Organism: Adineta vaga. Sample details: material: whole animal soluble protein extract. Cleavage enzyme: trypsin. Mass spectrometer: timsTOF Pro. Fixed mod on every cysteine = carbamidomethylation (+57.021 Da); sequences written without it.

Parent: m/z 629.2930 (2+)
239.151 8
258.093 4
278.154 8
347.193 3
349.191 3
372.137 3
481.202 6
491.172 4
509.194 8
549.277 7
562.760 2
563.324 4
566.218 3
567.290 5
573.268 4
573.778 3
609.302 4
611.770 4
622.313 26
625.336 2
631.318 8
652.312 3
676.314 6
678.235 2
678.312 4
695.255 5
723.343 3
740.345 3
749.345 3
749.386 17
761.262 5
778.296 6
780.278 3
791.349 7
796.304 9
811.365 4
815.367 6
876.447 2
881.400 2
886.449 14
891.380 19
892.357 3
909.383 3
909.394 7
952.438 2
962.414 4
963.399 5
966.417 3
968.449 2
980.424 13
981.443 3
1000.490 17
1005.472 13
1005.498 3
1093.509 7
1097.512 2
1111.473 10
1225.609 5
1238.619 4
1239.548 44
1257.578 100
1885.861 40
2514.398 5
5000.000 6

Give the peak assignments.
258.093 b_2 | 278.154 y_2 | 349.191 y_3 | 372.137 b_3 | 481.202 a_4 | 509.194 b_4 | 549.277 y_10²⁺ | 563.324 y_5 | 566.218 b_5 | 678.235 b_6-NH3 | 695.255 b_6 | 749.386 y_7 | 778.296 b_7-H2O | 796.304 b_7 | 881.400 a_8 | 886.449 y_8 | 891.380 b_8-H2O | 892.357 b_8-NH3 | 909.383 b_8 | 952.438 a_9 | 962.414 b_9-H2O | 963.399 b_9-NH3 | 980.424 b_9 | 1000.490 y_9 | 1111.473 b_10 | 1257.578 prec

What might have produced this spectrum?
CPNHGETLAMK
Estimated confidence: 0.99

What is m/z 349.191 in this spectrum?
m/z 349.191 is due to y_3, that is, the last 3 residues (AMK), charge 1+.

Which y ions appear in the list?
y2, y3, y5, y7, y8, y9 and y10.

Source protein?
Uncharacterized protein (OKA104_LOCUS12530, A0A814TRN2, Adineta steineri), residues 46 to 56.